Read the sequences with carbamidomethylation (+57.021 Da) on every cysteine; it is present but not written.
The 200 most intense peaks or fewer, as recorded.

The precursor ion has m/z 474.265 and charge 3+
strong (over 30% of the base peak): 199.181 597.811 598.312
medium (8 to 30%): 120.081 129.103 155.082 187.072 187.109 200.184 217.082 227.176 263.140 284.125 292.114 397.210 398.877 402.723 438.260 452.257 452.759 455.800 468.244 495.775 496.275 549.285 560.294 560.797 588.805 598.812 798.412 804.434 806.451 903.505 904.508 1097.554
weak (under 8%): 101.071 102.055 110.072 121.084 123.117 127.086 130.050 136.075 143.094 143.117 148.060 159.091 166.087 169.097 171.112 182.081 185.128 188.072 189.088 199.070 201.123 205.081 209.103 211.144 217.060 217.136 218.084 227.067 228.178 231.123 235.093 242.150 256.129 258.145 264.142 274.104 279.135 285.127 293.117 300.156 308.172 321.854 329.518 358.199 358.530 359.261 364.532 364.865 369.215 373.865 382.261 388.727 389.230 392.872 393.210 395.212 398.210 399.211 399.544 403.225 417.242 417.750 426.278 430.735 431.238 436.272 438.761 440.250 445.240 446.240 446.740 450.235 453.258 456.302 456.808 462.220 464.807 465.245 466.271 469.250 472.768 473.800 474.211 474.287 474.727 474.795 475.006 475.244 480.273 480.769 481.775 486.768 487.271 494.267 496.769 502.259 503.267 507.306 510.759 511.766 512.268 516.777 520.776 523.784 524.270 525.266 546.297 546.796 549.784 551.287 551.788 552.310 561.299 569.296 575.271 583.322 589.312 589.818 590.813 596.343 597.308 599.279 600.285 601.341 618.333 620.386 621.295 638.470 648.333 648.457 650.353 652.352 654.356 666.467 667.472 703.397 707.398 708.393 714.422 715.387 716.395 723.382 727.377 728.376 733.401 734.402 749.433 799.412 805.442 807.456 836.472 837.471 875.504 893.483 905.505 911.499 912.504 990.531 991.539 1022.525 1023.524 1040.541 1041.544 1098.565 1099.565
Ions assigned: y2 (205.081), y3 (292.114), y5 (462.220), y6 (599.279), y7 (727.377), y8 (798.412), y9 (911.499), y10 (1040.541), y10^2+ (520.776), y11 (1097.554), y11^2+ (549.285), y12^2+ (597.811), y12^3+ (398.877), y13^2+ (654.356), b2 (227.176), y2-H2O (187.072), y3-H2O (274.104), y9-H2O (893.483), y10-H2O (1022.525), y12-H2O^2+ (588.805), a2 (199.181), int(AVS) (258.145), int(PGE) (284.125), int(GEL) (300.156), int(HAV) (308.172), int(LPGE) (397.210), int(PGELA) (468.244), int(PGELAK) (596.343), immonium E (102.055), immonium H (110.072), a2 iso1 (200.184), b2 iso1 (228.178), int(PGE) iso1 (285.127), y3 iso1 (293.117), int(LPGE) iso1 (398.210), y12^3+ iso1 (399.211), y12^3+ iso2 (399.544), int(PGELA) iso1 (469.250), y11^2+ iso1 (549.784), y12-H2O^2+ iso1 (589.312), y12-H2O^2+ iso2 (589.818), y12^2+ iso1 (598.312), y12^2+ iso2 (598.812), y6 iso1 (600.285), y7 iso1 (728.376), y8 iso1 (799.412), y9 iso1 (912.504), y10-H2O iso1 (1023.524), y10 iso1 (1041.544), y11 iso1 (1098.565), y11 iso2 (1099.565)
Proposed peptide: LLPGELAKHAVSEG [0.99]
Calculated monoisotopic mass: 1419.7722 Da
Intensity explained: 44%
Bond coverage: 11 of 13
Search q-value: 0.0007
Measured neutral mass: 1419.773 Da
Cleavage: one end was not made by the enzyme

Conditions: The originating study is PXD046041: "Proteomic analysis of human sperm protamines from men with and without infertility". Organism: Homo sapiens. Sample conditions: material: sperm; extract: acid-extracted protamines, gel bands of protamine 1 and 2. The peptides come from proteins digested with chymotrypsin. The peptides were measured on Orbitrap Fusion Lumos.